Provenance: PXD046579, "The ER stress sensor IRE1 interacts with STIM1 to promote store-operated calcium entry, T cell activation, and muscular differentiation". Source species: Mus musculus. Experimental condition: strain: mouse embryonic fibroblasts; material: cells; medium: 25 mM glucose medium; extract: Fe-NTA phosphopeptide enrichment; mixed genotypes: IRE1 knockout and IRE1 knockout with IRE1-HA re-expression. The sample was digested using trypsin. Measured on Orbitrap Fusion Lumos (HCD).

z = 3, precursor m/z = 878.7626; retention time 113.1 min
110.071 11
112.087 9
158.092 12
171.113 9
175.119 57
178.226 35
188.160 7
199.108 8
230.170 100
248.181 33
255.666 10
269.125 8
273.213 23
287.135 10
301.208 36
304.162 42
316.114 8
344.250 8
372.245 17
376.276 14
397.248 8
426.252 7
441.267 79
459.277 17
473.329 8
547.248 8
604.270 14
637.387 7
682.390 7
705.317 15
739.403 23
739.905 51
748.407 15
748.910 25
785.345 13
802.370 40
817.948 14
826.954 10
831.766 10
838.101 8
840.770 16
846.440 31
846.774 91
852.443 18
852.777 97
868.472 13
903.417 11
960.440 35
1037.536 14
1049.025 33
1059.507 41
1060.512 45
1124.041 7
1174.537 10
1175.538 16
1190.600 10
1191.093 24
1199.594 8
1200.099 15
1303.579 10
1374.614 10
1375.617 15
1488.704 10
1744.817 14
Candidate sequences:
* [TMT6plex]-AAS[Phospho]PVRGAQLAEDVGTPTGGGEER: secure
Modifications: a TMT 6/10/11-plex tag on the N-terminus and phosphorylation on S3
Bonds covered: 14 of 23
Order taken from the database: S3-L10, G20-E22
Peaks accounted for:
- 112.09: imm R-NH3
- 158.09: y1-NH3
- 175.12: y1
- 230.17: whole tag
- 273.21: a1
- 287.14: y2-NH3
- 301.21: b1
- 304.16: y2
- 316.11: internal AED
- 344.25: a2
- 372.25: b2
- 397.25: b6-H3PO4++
- 441.27: b3-H3PO4
- 547.25: y5
- 604.27: y6
- 637.39: b5-H3PO4
- 705.32: y7
- 739.40: b13-H3PO4++
- 785.35: y8-NH3
- 802.37: y8
- 903.42: y9
- 960.44: y10
- 1059.51: y11
- 1060.51: y11 isotope
- 1174.54: y12
- 1303.58: y13
- 1374.61: y14
- 1375.62: y14 isotope